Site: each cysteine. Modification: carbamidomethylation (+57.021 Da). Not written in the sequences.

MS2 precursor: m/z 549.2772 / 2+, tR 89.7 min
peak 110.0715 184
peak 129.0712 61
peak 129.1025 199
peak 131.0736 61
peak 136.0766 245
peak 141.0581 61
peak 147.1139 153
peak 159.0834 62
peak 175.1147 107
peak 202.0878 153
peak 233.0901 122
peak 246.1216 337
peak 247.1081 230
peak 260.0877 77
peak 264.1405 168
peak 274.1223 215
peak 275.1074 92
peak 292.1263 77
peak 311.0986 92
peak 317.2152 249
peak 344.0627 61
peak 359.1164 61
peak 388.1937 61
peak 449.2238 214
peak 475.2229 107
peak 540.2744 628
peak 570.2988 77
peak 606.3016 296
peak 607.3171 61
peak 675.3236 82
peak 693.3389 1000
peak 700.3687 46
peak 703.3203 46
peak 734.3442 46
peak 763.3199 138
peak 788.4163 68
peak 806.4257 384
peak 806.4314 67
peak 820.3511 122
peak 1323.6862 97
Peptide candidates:
  QYLSSSDGLK - 75%
  QYISSSDGLK - 25%
Precursor neutral mass: 1096.540 Da
Peak identities (top candidate):
mz,ion
129.10,y1-H2O
136.08,Imm-Y
147.11,y1
260.09,SDG internal
274.12,b2-H2O
275.11,b2-NH3
292.13,b2
317.22,y3
388.19,b3-NH3
475.22,b4-NH3
540.27,prec-H2O++
606.30,y6
675.32,y7-H2O
693.34,y7
763.32,b7-H2O
788.42,y8-H2O
806.43,y8
820.35,b8-H2O

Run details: Sample conditions: organism: Hordeum vulgare; strain: Golden Promise; material: embryo; extract: phosphopeptide enrichment (HAMMOC, titania). Peptides were generated by digestion with trypsin. Data acquired on TripleTOF 5600.